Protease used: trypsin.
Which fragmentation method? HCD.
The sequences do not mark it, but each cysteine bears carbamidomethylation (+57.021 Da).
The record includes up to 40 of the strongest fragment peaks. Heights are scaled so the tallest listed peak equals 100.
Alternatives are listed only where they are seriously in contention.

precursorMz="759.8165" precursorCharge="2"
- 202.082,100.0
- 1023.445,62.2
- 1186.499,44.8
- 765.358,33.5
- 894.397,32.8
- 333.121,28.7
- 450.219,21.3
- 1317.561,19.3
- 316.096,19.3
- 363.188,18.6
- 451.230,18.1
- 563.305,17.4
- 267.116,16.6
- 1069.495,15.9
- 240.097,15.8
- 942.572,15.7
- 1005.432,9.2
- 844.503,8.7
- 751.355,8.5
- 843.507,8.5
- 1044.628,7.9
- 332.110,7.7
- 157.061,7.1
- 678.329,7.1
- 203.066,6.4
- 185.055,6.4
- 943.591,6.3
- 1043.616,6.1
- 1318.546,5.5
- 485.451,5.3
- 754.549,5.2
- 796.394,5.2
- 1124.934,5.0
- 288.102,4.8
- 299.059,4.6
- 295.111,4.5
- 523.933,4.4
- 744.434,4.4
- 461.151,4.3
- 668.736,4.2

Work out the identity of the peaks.
ion	m/z
b2-NH3	185.06
b2	202.08
SD internal	203.07
MY-CO internal	267.12
MY internal	295.11
b3-NH3	316.10
ESD internal	332.11
b3	333.12
y3	363.19
y4	450.22
EESD internal	461.15
y5	563.31
y6	678.33
y7	765.36
y8	894.40
y9-H2O	1005.43
y9	1023.45
y10	1186.50
y11	1317.56

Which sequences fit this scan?
SNMYEESDLSSEK, almost certain

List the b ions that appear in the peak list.
b2 and b3.

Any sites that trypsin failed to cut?
There are none.

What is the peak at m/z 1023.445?
The peak at m/z 1023.445 belongs to y9, i.e. the last 9 residues (EESDLSSEK), charge 1+.